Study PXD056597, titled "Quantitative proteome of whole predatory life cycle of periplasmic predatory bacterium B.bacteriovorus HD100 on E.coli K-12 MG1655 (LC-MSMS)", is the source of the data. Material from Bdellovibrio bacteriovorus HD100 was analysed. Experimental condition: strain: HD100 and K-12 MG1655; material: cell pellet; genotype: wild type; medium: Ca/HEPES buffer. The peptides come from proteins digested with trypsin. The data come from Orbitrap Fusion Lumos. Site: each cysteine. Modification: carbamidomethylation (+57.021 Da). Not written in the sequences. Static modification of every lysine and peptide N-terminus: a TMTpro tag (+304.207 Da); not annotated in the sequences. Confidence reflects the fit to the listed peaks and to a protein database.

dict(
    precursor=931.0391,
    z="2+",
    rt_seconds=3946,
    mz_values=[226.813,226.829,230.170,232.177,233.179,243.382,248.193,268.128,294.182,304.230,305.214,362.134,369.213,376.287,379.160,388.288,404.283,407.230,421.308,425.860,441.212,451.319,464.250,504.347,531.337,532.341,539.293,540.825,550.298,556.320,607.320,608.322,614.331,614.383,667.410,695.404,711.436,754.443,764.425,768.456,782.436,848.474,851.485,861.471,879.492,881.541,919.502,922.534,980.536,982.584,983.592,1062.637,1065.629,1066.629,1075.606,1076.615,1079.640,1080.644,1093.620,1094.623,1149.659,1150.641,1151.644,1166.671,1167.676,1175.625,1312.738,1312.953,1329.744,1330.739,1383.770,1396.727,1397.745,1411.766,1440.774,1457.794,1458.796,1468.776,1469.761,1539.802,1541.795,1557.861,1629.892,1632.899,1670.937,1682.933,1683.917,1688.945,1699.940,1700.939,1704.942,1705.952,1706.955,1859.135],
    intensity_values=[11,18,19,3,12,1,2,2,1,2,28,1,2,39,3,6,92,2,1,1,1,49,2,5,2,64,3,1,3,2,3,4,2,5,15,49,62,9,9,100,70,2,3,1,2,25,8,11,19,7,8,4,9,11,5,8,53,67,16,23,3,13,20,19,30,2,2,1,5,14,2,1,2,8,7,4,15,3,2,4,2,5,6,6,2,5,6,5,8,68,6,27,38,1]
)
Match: VQYSPTLGPYK
P(correct): 99%
Monoisotopic mass: 1860.0642 Da | Matched intensity: 66% | Bond coverage: 10 of 10 | Source protein: Glutamate dehydrogenase (Bd0717, Q6MPX2) | Position in protein: 66-76 | Organism: Bdellovibrio bacteriovorus | Residues the ladder does not order: none
Peak annotations: 305.214: intact tag, 369.213: internal PTLG, 376.287: a1+, 379.160: internal QYS, 404.283: b1+, 451.319: y1+, 504.347: a2+, 532.341: b2+, 614.383: y2+, 667.410: a3+, 695.404: b3+, 711.436: y3+, 754.443: a4+, 764.425: b4-H2O+, 768.456: y4+, 782.436: b4+, 861.471: b5-H2O+, 879.492: b5+, 881.541: y5+, 980.536: b6+, 982.584: y6+, 983.592: y6+ 13C, 1065.629: a7+, 1066.629: a7+ 13C, 1075.606: b7-H2O+, 1079.640: y7+, 1080.644: y7+ 13C, 1093.620: b7+, 1150.641: b8+, 1166.671: y8+, 1329.744: y9+, 1440.774: y10-NH3+, 1457.794: y10+